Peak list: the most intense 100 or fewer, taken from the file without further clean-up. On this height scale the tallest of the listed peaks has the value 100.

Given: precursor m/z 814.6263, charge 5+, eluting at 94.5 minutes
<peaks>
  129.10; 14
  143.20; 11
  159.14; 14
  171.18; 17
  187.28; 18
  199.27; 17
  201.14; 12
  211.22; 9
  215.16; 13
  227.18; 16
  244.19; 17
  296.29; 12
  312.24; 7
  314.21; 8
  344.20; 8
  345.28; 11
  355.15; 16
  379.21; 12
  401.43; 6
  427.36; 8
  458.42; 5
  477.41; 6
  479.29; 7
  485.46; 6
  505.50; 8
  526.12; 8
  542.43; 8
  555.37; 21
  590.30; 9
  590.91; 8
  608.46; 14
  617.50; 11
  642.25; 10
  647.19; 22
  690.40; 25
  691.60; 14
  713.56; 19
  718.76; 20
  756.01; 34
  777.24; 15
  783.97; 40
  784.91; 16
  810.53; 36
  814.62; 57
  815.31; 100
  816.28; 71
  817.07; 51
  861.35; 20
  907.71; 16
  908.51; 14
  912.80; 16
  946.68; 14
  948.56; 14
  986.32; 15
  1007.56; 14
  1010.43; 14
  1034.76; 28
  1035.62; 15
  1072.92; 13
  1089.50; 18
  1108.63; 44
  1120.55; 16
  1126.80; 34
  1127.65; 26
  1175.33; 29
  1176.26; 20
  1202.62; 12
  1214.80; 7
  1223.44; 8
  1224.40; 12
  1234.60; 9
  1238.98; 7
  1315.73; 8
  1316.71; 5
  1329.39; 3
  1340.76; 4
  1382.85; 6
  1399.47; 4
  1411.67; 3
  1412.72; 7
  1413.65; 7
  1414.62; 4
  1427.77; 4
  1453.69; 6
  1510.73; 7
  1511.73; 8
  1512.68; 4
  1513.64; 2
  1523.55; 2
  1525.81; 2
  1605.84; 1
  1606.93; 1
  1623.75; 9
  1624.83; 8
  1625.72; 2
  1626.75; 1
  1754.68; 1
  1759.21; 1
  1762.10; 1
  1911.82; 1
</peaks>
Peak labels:
244.19	y2 +PK
345.28	y3 +T
458.42	y4 +L
555.37	y5 +P
713.56	y7 +GT
1010.43	y10 +PAE
986.32	y19++
1034.76	y20++ +P
690.40	y20+++
1126.80	y22++ +PS
1175.33	y23++ +P
783.97	y23+++
171.18	b2 +VA
1234.60	b12
1510.73	b14 +FE
756.01	b14++
1623.75	b15 +I
861.35	b16++ +P
129.10	y1-H2O
1214.80	y24-H2O++
1523.55	y29-H2O++
1605.84	b15-H2O
143.20	a2
1511.73	b14 isotope
1606.93	b15-H2O isotope
Suggested sequence: VAAETDFSKGLDFEIPPPSPPLNLHELSGPAEGTPLTPK
ID confidence: 90%
Elemental formula: C185H286N44O59
Error: +5.4 ppm
Intensity explained: 28%
Protein match: SRC kinase signaling inhibitor 1 (Srcin1, Q9QWI6)
Order taken from the database: V1-A2, A3-D12, F13-E14, P18-S19, P21-G29, P30-E32, G33-T34, P38-K39

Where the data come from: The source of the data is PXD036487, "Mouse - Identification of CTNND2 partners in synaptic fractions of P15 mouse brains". Biological source: Mus musculus. Conditions of this sample: strain: Swiss; material: brain synaptic membrane fraction; time: postnatal day 15. Protein cleavage by trypsin. Fragmentation by HCD; spectra measured on Orbitrap Fusion. The fragment scans are low resolution (about ±0.5 m/z).